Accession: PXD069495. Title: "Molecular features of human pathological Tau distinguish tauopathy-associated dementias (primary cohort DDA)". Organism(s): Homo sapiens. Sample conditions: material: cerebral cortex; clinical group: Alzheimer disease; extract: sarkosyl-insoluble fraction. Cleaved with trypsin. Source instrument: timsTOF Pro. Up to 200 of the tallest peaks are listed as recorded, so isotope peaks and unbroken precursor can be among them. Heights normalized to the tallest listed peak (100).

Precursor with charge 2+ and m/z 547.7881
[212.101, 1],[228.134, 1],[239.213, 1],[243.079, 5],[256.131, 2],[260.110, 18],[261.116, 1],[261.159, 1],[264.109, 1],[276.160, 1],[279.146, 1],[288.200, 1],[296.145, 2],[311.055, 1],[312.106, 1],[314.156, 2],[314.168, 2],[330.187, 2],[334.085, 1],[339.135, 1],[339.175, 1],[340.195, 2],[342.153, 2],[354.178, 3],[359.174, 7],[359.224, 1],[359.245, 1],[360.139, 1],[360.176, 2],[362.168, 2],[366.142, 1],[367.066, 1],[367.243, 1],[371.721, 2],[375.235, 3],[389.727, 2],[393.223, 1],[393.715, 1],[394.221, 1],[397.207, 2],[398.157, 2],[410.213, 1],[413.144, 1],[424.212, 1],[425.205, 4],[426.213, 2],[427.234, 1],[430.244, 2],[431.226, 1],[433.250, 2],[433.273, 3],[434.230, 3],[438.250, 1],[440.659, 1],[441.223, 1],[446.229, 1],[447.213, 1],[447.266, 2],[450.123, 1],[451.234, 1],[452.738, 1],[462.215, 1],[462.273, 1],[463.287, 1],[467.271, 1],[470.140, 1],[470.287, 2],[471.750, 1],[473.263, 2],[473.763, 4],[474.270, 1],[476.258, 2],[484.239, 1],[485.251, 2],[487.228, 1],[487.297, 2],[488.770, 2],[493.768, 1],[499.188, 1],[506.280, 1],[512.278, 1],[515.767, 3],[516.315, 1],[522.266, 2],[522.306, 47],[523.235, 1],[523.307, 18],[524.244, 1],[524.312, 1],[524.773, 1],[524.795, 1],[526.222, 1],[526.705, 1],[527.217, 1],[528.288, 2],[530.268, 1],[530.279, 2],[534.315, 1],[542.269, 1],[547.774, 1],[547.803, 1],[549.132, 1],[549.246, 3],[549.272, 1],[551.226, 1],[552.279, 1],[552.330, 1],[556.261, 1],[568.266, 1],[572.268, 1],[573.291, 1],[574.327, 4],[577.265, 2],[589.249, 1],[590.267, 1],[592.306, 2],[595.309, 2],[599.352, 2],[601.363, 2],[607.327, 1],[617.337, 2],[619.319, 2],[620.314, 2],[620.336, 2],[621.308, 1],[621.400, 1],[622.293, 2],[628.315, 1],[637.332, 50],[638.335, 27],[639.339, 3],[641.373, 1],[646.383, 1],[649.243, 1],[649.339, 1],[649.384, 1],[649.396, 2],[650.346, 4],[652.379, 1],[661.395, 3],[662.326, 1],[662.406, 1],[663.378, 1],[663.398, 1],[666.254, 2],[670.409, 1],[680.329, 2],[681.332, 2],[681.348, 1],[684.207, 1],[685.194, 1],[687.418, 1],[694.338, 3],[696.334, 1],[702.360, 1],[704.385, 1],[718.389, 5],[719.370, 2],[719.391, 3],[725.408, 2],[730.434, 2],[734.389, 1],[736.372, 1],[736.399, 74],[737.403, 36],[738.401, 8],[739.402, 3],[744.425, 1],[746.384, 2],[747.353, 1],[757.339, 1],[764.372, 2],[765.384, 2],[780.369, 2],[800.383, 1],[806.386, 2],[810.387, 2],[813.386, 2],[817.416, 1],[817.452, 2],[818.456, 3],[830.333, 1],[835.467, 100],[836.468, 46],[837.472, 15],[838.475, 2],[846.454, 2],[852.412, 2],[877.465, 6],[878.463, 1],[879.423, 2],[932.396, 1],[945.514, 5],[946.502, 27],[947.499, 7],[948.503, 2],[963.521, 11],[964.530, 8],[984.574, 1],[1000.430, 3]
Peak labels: 375.235 is y3; 522.306 is y4; 637.332 is y5; 736.399 is y6; 835.467 is y7; 963.521 is y8; 260.110 is b2; 359.174 is b3; 619.319 is y5-H2O; 620.314 is y5-NH3; 718.389 is y6-H2O; 719.370 is y6-NH3; 817.452 is y7-H2O; 945.514 is y8-H2O; 946.502 is y8-NH3; 473.263 is y8-H2O^2; 243.079 is b2-NH3; 342.153 is b3-NH3; 441.223 is b4-NH3; 228.134 is internal QV; 261.159 is internal FL; 362.168 is internal VDF; 261.116 is b2 13C; 523.307 is y4 13C; 524.312 is y4 13C2; 638.335 is y5 13C; 639.339 is y5 13C2; 719.391 is y6-H2O 13C; 737.403 is y6 13C; 738.401 is y6 13C2; 739.402 is y6 13C3; 836.468 is y7 13C; 837.472 is y7 13C2; 838.475 is y7 13C3; 947.499 is y8-NH3 13C; 948.503 is y8-NH3 13C2; 964.530 is y8 13C
Leading candidate: MQVVDFLSR
Assignment confidence: 0.99
Mods: none
Calculated mass: 1093.5590 Da
Precursor error: +2.4 ppm
Explained intensity: 68%
Cleavages seen: 6 of 8
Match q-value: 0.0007
Precursor neutral mass: 1093.562 Da